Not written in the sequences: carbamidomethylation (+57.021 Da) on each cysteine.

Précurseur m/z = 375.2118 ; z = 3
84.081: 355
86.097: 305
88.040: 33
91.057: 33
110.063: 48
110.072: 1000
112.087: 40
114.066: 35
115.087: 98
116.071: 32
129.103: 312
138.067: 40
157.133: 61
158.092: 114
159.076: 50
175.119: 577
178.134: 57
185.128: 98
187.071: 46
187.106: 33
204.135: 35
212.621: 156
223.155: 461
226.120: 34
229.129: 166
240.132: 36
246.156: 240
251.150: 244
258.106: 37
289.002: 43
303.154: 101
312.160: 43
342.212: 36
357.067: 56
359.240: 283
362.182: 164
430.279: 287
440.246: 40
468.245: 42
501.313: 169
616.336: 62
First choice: HIEKDAALAR (high)
Mods: none | Formula: C48H82N16O15 | Theoretical neutral mass: 1122.6146 Da | Precursor error: -0.9 ppm | Intensity explained: 81% | Bonds covered: 7 of 9 | Source protein: Chaperone protein ClpB (clpB, A0A1I7NUB9) | Precursor neutral mass: 1122.614 Da | Residues whose order the peaks leave open: H1-I2, E3-K4
Fragment ions:
84.081: 355 <K-NH3 immonium>
86.097: 305 <L/I immonium>
88.040: 33 <D immonium>
91.057: 33 <unknown>
110.063: 48 <unknown>
110.072: 1000 <H immonium>
112.087: 40 <R-NH3 immonium>
114.066: 35 <unknown>
115.087: 98 <unknown>
116.071: 32 <unknown>
129.103: 312 <unknown>
138.067: 40 <unknown>
157.133: 61 <AL-CO internal>
158.092: 114 <y1-NH3>
159.076: 50 <DA-CO internal>
175.119: 577 <y1>
178.134: 57 <unknown>
185.128: 98 <AL internal>
187.071: 46 <DA internal>
187.106: 33 <unknown>
204.135: 35 <unknown>
212.621: 156 <unknown>
223.155: 461 <a2>
226.120: 34 <unknown>
229.129: 166 <y2-NH3>
240.132: 36 <unknown>
246.156: 240 <y2>
251.150: 244 <b2>
258.106: 37 <DAA internal>
289.002: 43 <unknown>
303.154: 101 <b5-H2O++>
312.160: 43 <b5++>
342.212: 36 <y3-NH3>
357.067: 56 <unknown>
359.240: 283 <y3>
362.182: 164 <b3-H2O>
430.279: 287 <y4>
440.246: 40 <unknown>
468.245: 42 <unknown>
501.313: 169 <y5>
616.336: 62 <y6>

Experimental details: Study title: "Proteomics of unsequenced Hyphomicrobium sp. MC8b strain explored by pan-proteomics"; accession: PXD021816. The sample was sourced from Hyphomicrobium sp. MC8b. Enzyme: trypsin. Analysis was carried out on Q Exactive HF.